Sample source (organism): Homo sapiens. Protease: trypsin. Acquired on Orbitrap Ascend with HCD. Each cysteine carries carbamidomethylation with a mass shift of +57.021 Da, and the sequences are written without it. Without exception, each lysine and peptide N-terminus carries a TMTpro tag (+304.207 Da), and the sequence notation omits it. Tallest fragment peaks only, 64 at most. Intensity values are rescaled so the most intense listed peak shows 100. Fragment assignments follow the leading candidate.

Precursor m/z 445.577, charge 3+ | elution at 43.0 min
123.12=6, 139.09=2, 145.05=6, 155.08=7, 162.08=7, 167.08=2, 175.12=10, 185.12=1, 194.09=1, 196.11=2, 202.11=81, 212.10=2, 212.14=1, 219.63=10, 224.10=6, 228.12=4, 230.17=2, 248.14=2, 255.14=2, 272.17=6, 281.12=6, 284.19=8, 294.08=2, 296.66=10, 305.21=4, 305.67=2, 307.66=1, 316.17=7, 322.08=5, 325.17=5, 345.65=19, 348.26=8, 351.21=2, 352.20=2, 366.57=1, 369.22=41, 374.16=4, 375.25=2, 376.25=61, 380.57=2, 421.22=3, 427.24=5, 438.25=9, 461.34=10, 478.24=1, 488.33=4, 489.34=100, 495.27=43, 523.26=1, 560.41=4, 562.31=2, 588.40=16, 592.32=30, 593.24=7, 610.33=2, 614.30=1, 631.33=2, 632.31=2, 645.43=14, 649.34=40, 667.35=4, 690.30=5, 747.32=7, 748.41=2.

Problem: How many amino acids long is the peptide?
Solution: Number of residues: 10.

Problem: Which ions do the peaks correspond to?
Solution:
y1+ +R: 175.12
y2+ +P: 272.17
y3+ +P: 369.22
y3++: 185.12
y5+ +GS[Phospho]: 593.24
y6+ +P: 690.30
y6++: 345.65
y7+ +G: 747.32
y7++: 374.16
b1+ +A: 376.25
b2+ +L: 489.34
b3+ +V: 588.40
b4+ +G: 645.43
y2-NH3+: 255.14
y3-H2O+: 351.21
y3-NH3+: 352.20
y4-H3PO4+: 438.25
y4-H3PO4++: 219.63
y5-H3PO4+: 495.27
y5-H3PO4++: 248.14
y6-H3PO4+: 592.32
y6-H3PO4++: 296.66
y7-H3PO4+: 649.34
y7-H3PO4++: 325.17
y8-H3PO4+: 748.41
a1+: 348.26
a2+: 461.34
a3+: 560.41
internal GP: 155.08
internal GPG: 212.10
internal PGS[Phospho]: 322.08
cleaved tag: 305.21

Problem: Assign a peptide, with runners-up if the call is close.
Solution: ALVGPGS[Phospho]PPR
Conf.: very strong, 99%

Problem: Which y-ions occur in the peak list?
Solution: y1, y2, y3, y5, y6 and y7.

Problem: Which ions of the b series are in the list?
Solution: b1, b2, b3 and b4.